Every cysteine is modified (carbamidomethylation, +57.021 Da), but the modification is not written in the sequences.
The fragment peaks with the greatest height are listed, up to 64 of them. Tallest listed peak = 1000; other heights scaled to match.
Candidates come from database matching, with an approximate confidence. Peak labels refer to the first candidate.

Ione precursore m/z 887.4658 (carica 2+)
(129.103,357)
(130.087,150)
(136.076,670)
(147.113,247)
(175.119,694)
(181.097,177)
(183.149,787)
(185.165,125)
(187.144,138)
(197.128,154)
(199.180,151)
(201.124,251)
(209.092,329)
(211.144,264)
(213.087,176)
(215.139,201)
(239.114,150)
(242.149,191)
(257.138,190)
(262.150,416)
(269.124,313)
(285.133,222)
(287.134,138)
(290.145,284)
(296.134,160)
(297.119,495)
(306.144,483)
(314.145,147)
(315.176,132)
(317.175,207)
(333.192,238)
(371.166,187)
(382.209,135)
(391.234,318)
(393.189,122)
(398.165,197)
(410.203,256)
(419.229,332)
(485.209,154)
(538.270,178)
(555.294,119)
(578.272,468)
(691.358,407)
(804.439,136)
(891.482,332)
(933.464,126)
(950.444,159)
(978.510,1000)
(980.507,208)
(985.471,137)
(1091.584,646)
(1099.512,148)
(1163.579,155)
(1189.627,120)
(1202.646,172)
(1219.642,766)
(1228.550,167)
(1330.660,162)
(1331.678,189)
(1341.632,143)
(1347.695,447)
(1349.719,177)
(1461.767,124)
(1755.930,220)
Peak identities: [(175.119, "y1"), (393.189, "y3"), (578.272, "y5"), (691.358, "y6"), (804.439, "y7"), (891.482, "y8"), (978.510, "y9"), (1091.584, "y10"), (1219.642, "y11"), (1347.695, "y12"), (314.145, "b4"), (555.294, "b6"), (1330.660, "y12-17"), (296.134, "b4-18"), (297.119, "b4-17"), (410.203, "b5-17"), (538.270, "b6-17"), (242.149, "int(GAL)")]
Possible peptides:
1. QGGALQQLSSLLGQSMR (99%)
Modifications: none
Share of listed intensity explained: 39%
Bond coverage: 11 of 16
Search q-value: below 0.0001
Order not fixed by the main ion series: Q1-A4, G13-Q14, S15-M16

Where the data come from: The sample originates from Schistosoma mansoni. Experimental condition: material: male posterior third (back end); time: adult, 45 days after mouse infection; sex: male. Proteolysis was carried out with trypsin.